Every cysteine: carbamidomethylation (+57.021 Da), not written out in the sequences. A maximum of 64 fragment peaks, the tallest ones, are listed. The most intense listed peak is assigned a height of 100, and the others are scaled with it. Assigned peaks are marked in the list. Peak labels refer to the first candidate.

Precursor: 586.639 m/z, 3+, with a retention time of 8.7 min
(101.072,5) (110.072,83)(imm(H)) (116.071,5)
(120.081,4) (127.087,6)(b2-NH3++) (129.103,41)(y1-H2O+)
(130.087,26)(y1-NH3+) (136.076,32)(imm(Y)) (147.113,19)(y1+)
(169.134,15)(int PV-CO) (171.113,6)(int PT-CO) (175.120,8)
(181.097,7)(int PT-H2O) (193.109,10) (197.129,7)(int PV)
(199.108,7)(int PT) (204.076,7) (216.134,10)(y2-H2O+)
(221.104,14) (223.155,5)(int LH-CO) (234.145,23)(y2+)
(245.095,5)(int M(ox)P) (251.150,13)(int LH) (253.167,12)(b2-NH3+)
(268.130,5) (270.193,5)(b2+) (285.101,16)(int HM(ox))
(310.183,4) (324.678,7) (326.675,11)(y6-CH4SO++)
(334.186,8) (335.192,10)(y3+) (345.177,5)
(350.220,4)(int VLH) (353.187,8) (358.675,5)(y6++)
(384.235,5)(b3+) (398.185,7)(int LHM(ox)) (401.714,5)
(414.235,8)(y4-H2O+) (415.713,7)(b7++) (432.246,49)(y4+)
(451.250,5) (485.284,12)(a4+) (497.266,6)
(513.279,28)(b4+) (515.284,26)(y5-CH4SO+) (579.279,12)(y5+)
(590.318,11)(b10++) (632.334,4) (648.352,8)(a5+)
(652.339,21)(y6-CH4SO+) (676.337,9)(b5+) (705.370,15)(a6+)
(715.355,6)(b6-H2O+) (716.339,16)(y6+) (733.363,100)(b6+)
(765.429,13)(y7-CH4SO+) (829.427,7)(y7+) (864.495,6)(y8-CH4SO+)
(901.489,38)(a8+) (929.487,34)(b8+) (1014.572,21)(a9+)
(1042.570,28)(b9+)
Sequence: LRNEYGPVLHM(ox)PTSK
Confidence: firm
Modifications: oxidation on M11 | Elemental formula: C77H124N22O23S | Calculated mass: 1756.8930 Da | Backbone bonds with an ion: 13 of 14 | From protein: Pleiotropic regulator 1 (PLRG1, O43660) | Location: 48-62 | Neutral mass: 1756.895 Da | Stretches of unproven order: L1-R2

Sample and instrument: The sample material stems from Homo sapiens. Conditions of this sample: strain: HUVEC (primary human umbilical vein endothelial cells); material: endothelial cells; treatment: interleukin 1-beta; extract: nuclear protein fraction; method: label-free DDA, Q Exactive. Enzymatic digestion was performed using trypsin. Frag. method: HCD.